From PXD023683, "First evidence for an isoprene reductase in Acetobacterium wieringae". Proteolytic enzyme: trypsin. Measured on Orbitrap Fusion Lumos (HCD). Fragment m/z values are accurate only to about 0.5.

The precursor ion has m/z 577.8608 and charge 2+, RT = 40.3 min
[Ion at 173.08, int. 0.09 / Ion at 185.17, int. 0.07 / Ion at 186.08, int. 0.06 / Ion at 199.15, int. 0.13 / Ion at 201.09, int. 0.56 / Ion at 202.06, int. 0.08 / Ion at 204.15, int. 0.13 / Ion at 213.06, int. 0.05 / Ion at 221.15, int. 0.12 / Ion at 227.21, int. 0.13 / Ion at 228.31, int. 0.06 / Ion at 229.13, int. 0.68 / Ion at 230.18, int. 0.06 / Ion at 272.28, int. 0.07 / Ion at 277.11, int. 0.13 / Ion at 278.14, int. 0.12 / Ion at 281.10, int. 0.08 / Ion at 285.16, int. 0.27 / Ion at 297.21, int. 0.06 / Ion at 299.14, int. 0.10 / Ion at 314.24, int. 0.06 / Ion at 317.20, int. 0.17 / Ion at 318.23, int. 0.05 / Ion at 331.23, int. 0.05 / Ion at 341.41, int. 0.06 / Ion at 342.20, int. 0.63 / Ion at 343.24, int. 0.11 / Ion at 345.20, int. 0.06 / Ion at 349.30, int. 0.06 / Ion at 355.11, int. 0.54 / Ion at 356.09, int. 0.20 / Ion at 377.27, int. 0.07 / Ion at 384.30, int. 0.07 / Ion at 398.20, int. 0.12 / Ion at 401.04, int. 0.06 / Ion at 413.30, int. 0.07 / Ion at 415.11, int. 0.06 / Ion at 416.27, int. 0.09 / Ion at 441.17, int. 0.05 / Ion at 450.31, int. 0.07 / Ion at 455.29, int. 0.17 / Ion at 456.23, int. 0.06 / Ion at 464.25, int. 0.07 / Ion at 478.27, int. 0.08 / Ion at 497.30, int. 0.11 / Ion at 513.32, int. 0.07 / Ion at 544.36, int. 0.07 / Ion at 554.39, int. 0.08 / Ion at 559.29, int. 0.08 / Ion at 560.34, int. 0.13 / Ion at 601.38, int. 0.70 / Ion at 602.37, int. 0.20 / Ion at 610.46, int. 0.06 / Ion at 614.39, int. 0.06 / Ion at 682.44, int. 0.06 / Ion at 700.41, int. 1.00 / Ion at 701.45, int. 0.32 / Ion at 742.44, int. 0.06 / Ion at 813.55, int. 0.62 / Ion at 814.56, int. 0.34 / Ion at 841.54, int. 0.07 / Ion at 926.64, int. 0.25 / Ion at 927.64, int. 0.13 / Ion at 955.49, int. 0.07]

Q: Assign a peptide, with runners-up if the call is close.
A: DLLLVGQVLGK
Certainty: 0.99

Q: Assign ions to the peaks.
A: 201.09 [a2], 204.15 [y2], 229.13 [b2], 299.14 [y3-H2O], 314.24 [a3], 317.20 [y3], 342.20 [b3], 398.20 [y4-H2O], 416.27 [y4], 455.29 [b4], 456.23 [b4 13C], 544.36 [y5], 554.39 [b5], 601.38 [y6], 602.37 [y6 13C], 682.44 [y7-H2O], 700.41 [y7], 701.45 [y7 13C], 813.55 [y8], 814.56 [y8 13C], 926.64 [y9], 927.64 [y9 13C]

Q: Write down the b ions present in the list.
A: b2, b3, b4 and b5.

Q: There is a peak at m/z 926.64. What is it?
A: The peak at m/z 926.64 belongs to y9, i.e. the last 9 residues (LLVGQVLGK), charge 1+.

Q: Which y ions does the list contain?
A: y2, y3, y4, y5, y6, y7, y8 and y9.